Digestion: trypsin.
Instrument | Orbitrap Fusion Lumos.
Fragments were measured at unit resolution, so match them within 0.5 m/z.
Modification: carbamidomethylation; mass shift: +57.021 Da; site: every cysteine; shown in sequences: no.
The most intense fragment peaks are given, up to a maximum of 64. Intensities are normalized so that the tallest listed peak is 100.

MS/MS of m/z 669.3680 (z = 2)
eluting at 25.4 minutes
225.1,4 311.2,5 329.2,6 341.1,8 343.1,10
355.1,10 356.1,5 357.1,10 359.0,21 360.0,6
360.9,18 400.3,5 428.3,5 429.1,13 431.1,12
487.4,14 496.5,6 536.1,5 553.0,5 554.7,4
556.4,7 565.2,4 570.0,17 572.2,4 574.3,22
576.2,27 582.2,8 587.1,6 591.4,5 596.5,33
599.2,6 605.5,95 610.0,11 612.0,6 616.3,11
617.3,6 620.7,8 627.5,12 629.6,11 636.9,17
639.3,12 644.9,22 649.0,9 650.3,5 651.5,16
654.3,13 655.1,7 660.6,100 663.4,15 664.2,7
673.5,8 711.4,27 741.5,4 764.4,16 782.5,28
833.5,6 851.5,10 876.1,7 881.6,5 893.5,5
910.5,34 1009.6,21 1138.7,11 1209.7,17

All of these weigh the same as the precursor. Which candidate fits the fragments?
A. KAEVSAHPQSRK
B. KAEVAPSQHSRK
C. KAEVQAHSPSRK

Result: C, KAEVQAHSPSRK.

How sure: near certain, 99%
Annotation: 487.4 = y4; 574.3 = y5 +S; 711.4 = y6 +H; 782.5 = y7 +A; 910.5 = y8 +Q; 1009.6 = y9 +V; 1138.7 = y10 +E; 570.0 = y10^2; 1209.7 = y11 +A; 605.5 = y11^2; 329.2 = b3 +KAE; 428.3 = b4 +V; 627.5 = b6 +QA; 764.4 = b7 +H; 851.5 = b8 +S; 893.5 = y8-17; 311.2 = b3-18; 833.5 = b8-18; 400.3 = a4; 596.5 = b11^2 or y11-18^2; 660.6 = parent-18^2